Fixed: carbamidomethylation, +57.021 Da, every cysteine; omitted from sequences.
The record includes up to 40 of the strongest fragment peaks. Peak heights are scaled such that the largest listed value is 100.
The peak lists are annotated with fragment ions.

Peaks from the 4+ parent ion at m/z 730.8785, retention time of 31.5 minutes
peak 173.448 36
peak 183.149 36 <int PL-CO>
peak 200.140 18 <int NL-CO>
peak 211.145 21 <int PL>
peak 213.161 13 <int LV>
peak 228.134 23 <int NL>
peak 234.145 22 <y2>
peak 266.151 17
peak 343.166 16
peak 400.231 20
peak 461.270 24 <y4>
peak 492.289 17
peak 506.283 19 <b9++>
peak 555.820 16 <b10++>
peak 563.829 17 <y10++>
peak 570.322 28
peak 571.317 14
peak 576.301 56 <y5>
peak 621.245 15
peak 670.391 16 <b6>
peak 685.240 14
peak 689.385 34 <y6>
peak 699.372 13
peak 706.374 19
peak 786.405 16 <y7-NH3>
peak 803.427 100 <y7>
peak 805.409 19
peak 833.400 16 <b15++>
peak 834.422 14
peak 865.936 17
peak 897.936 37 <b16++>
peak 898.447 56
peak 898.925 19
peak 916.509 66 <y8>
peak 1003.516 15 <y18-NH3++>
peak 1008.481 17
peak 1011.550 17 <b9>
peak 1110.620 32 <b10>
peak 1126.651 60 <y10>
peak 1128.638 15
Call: KKGENLNNLVFM[+15.9949]GM[+15.9949]GEPLLNIDNLSK
Certainty: probable, 90%
Modified residues: oxidation on M12 and oxidation on M14
Formula: C126H210N34O41S2
Theoretical neutral mass: 2919.4834 Da
Bonds covered: 11 of 25
From protein: Probable dual-specificity RNA methyltransferase RlmN (rlmN, Q8RFZ9)
Location: 157-182
Species: Fusobacterium nucleatum
Observed mass: 2919.485 Da

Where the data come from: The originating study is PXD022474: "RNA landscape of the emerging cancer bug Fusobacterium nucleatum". Sample origin: Fusobacterium nucleatum subsp. nucleatum ATCC 23726. Proteins alkylated, acetone precipitated and trypsin digested; peptides desalted and analysed by nano LC-MS/MS on an Orbitrap Fusion with PicoView ion source. Recorded for this sample: strain: ATCC 23726. Proteolysis: trypsin. The measurements used Orbitrap Fusion as the mass spectrometer and HCD for fragmentation.